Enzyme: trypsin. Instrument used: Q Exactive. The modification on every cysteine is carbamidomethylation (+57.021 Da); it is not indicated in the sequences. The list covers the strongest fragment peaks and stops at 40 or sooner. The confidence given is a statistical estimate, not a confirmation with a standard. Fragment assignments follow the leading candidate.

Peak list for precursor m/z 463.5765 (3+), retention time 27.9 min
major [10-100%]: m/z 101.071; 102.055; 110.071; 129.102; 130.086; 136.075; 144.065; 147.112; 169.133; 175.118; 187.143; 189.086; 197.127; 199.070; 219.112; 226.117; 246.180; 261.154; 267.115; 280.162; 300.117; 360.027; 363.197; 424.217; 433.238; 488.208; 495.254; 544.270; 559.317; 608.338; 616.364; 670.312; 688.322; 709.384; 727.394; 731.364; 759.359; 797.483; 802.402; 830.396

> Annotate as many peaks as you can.
102.055 = imm(E) | 175.118 = y1 | 280.162 = y5²⁺ | 363.197 = y3 | 488.208 = b4 | 559.317 = y5 | 670.312 = b6-H2O | 688.322 = b6 | 731.364 = a7 | 759.359 = b7 | 802.402 = a8 | 830.396 = b8

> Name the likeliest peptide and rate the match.
SREDLSAAPVSTR 99%

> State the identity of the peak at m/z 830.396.
The ion b8 accounts for m/z 830.396: the first 8 residues (SREDLSAA), charge 1+.